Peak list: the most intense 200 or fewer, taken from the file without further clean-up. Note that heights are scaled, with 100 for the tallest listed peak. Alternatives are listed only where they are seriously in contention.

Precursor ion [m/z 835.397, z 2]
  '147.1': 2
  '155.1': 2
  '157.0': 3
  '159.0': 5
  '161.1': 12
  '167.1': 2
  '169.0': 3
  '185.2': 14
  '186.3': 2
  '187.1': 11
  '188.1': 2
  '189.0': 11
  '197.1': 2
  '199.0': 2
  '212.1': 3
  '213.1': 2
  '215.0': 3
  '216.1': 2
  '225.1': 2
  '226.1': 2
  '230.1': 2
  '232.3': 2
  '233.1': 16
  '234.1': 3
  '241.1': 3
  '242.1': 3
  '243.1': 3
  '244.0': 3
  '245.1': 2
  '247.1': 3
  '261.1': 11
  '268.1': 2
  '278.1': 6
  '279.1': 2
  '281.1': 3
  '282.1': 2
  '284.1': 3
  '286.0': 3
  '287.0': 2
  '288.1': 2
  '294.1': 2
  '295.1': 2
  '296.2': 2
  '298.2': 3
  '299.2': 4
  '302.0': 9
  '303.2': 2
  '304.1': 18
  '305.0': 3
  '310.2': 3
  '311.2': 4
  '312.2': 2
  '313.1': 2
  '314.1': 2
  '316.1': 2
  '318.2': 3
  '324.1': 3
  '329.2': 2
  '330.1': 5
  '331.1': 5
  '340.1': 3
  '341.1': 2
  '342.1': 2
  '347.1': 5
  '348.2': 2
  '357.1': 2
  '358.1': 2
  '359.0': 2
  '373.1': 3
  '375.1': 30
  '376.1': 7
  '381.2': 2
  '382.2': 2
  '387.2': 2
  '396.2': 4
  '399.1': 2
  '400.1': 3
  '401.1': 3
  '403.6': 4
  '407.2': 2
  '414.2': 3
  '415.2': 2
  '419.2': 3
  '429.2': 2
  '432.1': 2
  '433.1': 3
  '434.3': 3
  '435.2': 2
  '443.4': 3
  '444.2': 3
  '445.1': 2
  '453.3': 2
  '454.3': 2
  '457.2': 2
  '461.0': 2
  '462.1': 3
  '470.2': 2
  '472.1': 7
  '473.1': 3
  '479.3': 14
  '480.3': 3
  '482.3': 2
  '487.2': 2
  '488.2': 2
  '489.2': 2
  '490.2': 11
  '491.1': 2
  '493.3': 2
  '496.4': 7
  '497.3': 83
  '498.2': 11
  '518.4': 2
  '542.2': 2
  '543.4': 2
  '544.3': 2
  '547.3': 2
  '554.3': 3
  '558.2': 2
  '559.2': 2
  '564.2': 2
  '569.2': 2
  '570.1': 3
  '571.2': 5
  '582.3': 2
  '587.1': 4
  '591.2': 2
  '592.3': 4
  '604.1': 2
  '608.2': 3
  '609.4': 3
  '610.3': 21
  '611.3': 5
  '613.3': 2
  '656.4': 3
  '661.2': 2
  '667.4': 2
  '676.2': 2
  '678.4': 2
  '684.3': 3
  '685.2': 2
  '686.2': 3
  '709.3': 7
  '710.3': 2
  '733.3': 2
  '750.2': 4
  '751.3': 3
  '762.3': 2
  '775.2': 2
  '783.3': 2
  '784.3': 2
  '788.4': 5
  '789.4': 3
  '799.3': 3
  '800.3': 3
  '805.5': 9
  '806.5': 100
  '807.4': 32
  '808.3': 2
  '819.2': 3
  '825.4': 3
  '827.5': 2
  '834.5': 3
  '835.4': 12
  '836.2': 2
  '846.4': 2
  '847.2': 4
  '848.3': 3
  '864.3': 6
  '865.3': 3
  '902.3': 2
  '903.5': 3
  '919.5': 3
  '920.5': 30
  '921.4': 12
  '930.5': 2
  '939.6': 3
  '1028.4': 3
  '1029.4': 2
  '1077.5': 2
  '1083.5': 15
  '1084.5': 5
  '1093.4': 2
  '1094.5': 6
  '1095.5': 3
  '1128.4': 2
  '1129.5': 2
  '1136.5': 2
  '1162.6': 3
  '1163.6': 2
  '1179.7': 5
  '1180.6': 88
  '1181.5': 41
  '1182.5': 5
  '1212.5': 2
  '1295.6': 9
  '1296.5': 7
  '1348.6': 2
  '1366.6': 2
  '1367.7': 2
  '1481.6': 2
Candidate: GMDADPYNPVLPTNR(+10.01)
Certainty: confident
Mods: a heavy SILAC label on R15 | Monoisotopic mass: 1668.7805 Da | Taxon: Homo sapiens | Observed mass: 1668.779 Da | Residues whose order the peaks leave open: G1-M2
Fragment ions: 185.2 (y(1)) | 299.2 (y(2)) | 400.1 (y(3)) | 497.3 (y(4)) | 610.3 (y(5)) | 709.3 (y(6)) | 806.5 (y(7)) | 920.5 (y(8)) | 1083.5 (y(9)) | 1180.6 (y(10)) | 1295.6 (y(11)) | 189.0 (b(2)) | 304.1 (b(3)) | 375.1 (b(4)) | 490.2 (b(5)) | 587.1 (b(6)) | 750.2 (b(7)) | 864.3 (b(8)) | 167.1 (y(1)-H2O) | 281.1 (y(2)-H2O) | 382.2 (y(3)-H2O) | 479.3 (y(4)-H2O) | 592.3 (y(5)-H2O) | 788.4 (y(7)-H2O) | 903.5 (y(8)-NH3) | 1348.6 (y(12)-H2O) | 286.0 (b(3)-H2O) | 357.1 (b(4)-H2O) | 472.1 (b(5)-H2O) | 847.2 (b(8)-NH3) | 161.1 (a(2)) | 347.1 (a(4)) | 462.1 (a(5)) | 376.1 (b(4) isotope) | 491.1 (b(5) isotope) | 498.2 (y(4) isotope) | 611.3 (y(5) isotope) | 710.3 (y(6) isotope) | 807.4 (y(7) isotope) | 848.3 (b(8)-NH3 isotope) | 865.3 (b(8) isotope) | 921.4 (y(8) isotope) | 1084.5 (y(9) isotope) | 1181.5 (y(10) isotope) | 1296.5 (y(11) isotope)

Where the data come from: The sample material stems from Homo sapiens. Instrument of acquisition: Orbitrap Fusion. Fragment masses are of low resolution, good to about 0.5 m/z.